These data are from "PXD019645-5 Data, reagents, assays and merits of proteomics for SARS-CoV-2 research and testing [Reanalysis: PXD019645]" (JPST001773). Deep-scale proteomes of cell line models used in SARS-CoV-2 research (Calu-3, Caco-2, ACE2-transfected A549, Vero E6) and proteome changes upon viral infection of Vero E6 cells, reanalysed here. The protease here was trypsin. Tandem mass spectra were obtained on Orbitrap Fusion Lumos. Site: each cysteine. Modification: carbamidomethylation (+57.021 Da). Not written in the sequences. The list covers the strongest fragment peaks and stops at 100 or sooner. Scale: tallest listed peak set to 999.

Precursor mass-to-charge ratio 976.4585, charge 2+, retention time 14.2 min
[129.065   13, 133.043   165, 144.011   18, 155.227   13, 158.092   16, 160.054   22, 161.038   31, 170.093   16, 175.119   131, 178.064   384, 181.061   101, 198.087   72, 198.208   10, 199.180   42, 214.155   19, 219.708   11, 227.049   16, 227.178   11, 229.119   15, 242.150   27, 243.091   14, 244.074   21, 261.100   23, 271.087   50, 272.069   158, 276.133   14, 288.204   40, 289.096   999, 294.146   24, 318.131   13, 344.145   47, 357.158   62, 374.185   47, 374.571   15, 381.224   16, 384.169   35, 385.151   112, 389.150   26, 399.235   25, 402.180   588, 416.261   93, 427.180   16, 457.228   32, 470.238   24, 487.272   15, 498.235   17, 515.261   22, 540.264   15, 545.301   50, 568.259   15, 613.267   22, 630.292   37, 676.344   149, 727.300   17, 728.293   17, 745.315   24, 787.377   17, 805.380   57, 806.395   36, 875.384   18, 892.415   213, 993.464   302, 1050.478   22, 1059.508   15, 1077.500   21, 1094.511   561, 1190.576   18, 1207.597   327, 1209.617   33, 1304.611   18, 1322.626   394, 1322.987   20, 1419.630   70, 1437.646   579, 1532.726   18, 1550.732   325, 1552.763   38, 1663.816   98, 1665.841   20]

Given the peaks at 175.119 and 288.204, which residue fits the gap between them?
Taking the difference yields 113.085, in agreement with leucine or isoleucine (L/I), residue mass 113.084.

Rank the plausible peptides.
CQLLDDLTTSEMEQLR
Confidence: 99%

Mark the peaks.
133.043  a1
158.092  y1-NH3
175.119  y1
214.155  internal-QL-CO
229.119  internal-LD
242.150  internal-QL
261.100  a2
271.087  b2-H2O
272.069  b2-NH3
288.204  y2
289.096  b2
318.131  internal-TSE
344.145  internal-LDD
374.185  a3
384.169  b3-H2O
385.151  b3-NH3
389.150  internal-MEQ
399.235  y3-NH3
402.180  b3
416.261  y3
457.228  internal-LLDD
487.272  a4
498.235  b4-NH3
515.261  b4
545.301  y4
613.267  b5-NH3
630.292  b5
676.344  y5
727.300  b6-H2O
728.293  b6-NH3
745.315  b6
787.377  y6-H2O
805.380  y6
875.384  y7-NH3
892.415  y7
993.464  y8
1094.511  y9
1190.576  y10-NH3
1207.597  y10
1304.611  y11-H2O
1322.626  y11
1419.630  y12-H2O
1437.646  y12
1532.726  y13-H2O
1550.732  y13
1663.816  y14